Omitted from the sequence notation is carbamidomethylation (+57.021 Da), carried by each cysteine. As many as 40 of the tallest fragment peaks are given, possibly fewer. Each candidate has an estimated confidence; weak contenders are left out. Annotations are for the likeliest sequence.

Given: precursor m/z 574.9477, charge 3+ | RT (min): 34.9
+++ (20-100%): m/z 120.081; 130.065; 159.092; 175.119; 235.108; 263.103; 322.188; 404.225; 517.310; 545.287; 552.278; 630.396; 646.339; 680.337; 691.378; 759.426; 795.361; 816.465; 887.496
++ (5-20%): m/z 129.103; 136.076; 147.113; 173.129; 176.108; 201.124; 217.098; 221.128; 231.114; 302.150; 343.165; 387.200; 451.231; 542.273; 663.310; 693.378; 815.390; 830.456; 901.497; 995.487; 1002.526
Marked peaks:
y1 175.119
y2 322.188
y3 451.231
y4 552.278
y5 680.337
y6 795.361
y8 995.487
b4 542.273
b6 815.390
y5-NH3 663.310
int WSI 387.200
imm(F) 120.081
imm(W) 159.092
Assignment: KEHFWSIDQTEFR (near certain, 99%)
Mods: none
Formula: C79H111N21O23
Theoretical neutral mass: 1721.8162 Da
Share of listed intensity explained: 39%
Bond coverage: 9 of 12
Protein match: Myoferlin (Myof, Q69ZN7)
Location: 1853-1865
Neutral mass: 1721.821 Da

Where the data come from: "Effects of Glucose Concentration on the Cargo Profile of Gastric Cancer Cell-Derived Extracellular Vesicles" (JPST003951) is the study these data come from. Taxonomy: Mus musculus. Conditions of this sample: strain: GAN-KP gastric cancer cells; material: extracellular vesicles from conditioned medium. Proteolysis was carried out with trypsin. MS instrument: Q Exactive.